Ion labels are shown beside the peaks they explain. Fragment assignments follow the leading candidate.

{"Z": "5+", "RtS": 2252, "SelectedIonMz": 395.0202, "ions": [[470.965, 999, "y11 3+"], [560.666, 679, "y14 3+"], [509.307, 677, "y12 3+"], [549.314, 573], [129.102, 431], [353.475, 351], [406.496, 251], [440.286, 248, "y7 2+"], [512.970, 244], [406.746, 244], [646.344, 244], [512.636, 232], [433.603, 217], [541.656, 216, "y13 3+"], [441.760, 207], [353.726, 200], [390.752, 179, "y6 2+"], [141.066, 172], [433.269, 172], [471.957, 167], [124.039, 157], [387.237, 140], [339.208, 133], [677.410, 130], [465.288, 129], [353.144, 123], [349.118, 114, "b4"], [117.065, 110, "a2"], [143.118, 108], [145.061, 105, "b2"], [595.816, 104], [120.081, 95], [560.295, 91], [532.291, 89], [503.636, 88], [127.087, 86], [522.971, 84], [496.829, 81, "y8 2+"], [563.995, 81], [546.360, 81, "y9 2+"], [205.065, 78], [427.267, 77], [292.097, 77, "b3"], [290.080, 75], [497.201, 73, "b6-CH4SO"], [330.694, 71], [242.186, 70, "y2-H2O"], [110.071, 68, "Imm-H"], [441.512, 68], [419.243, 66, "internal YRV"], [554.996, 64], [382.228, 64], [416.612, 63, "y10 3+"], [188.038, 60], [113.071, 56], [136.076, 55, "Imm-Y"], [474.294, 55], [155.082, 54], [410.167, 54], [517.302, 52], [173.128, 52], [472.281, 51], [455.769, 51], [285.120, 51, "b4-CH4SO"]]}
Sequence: SGM[Oxidation]GPDYRVLVHRARKL, 0.99
Chemical formula: C85H143N29O23S
Precursor error: +0.7 ppm
Matched intensity: 39%
Protein: Proteasome subunit alpha type-2 (PSMA2, P25787)
Residues: 77-93
Order taken from the database: S1-G2, H12-L17

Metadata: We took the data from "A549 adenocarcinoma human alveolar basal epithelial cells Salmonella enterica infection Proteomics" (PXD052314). The study covers Escherichia coli and Homo sapiens. There was no protease digestion in this experiment. Which instrument and fragmentation? Orbitrap Exploris 480 and HCD.